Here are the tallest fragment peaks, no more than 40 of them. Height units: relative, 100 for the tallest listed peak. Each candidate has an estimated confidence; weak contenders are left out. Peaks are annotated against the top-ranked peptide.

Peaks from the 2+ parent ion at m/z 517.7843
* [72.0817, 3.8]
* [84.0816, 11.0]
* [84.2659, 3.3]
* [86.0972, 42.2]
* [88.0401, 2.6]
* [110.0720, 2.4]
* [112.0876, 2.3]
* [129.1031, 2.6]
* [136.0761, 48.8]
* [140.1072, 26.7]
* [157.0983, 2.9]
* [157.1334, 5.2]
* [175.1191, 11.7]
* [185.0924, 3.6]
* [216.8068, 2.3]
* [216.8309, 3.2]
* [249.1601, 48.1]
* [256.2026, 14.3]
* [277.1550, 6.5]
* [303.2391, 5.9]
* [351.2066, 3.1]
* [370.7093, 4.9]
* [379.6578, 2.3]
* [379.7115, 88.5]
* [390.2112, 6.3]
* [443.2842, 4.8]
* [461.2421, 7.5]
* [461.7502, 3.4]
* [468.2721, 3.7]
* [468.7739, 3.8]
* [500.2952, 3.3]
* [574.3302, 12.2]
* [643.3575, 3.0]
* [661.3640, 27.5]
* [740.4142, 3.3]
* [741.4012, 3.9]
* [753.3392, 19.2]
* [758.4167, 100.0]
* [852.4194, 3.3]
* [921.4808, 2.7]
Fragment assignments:
758.4167 → y6
379.7115 → y6++
136.0761 → imm Y
249.1601 → a2
86.0972 → imm L/I
661.3640 → y5
574.3302 → y4
175.1191 → y1
461.2421 → b4
277.1550 → b2
390.2112 → y3
370.7093 → y6-H2O++
185.0924 → PS internal
643.3575 → y5-H2O
157.0983 → PS-CO internal
921.4808 → y7
112.0876 → imm R-NH3
Likeliest peptide: IYPSK(prop)TNR 0.90
PTMs: propionylation on K5
Theoretical neutral mass: 1033.5556 Da
Error: -1.5 ppm
Bonds covered: 6 of 7
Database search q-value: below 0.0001
Organism: Homo sapiens
Measured neutral mass: 1033.554 Da

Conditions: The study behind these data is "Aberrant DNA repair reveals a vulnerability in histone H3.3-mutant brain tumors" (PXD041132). The sample derives from Homo sapiens. Proteins were cut into peptides with trypsin. Fragmentation was carried out by HCD, with Q Exactive HF as the instrument.